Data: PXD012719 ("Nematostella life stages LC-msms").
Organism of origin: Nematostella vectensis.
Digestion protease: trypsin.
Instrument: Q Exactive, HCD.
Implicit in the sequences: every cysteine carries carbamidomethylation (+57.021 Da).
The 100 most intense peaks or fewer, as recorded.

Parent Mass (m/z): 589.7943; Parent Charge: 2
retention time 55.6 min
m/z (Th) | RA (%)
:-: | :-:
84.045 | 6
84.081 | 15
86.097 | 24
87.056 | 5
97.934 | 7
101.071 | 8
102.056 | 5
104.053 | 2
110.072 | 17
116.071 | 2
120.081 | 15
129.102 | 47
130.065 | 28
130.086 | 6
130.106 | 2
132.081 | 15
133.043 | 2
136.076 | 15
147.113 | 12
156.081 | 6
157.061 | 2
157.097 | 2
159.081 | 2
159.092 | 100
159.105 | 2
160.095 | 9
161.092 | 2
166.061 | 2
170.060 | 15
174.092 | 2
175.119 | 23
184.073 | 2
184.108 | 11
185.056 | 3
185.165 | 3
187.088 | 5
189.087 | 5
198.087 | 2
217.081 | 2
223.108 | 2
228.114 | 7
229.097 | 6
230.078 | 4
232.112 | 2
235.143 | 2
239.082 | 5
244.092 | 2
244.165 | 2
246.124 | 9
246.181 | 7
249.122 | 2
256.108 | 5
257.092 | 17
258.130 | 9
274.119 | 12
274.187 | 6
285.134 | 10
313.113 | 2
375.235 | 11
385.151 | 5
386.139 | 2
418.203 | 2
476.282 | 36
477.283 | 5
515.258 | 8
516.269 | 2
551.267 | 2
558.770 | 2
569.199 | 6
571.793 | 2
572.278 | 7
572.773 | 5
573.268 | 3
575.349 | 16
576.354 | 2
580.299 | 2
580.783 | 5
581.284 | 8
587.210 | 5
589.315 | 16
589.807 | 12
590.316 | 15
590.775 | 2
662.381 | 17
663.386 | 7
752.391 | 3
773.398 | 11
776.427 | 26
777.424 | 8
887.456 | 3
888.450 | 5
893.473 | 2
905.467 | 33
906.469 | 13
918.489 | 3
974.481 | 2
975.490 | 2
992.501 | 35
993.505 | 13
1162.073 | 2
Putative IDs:
1. WSENSVTTVR (prob. 99%)
Modified residues: none
Matched intensity: 49%
Backbone bonds with an ion: 9 of 9
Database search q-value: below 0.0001
Protein: G domain-containing protein (NEMVEDRAFT_v1g218210, A7SVQ4)
Stretches of unproven order: none
Fragment ions: {"84.045": "imm. E-H2O", "87.056": "imm. N", "102.056": "imm. E", "159.092": "imm. W", "160.095": "imm. W M+1", "175.119": "y1", "189.087": "internal SE-CO", "217.081": "internal SE", "244.092": "internal EN", "246.124": "a2", "256.108": "b2-H2O", "274.119": "b2", "274.187": "y2", "375.235": "y3", "385.151": "b3-H2O", "476.282": "y4", "477.283": "y4 M+1", "575.349": "y5", "576.354": "y5 M+1", "580.783": "precursor-H2O^2", "581.284": "precursor-NH3^2", "587.210": "b5-NH3", "662.381": "y6", "663.386": "y6 M+1", "776.427": "y7", "777.424": "y7 M+1", "887.456": "y8-H2O", "888.450": "y8-NH3", "905.467": "y8", "906.469": "y8 M+1", "974.481": "y9-H2O", "975.490": "y9-H2O M+1", "992.501": "y9", "993.505": "y9 M+1"}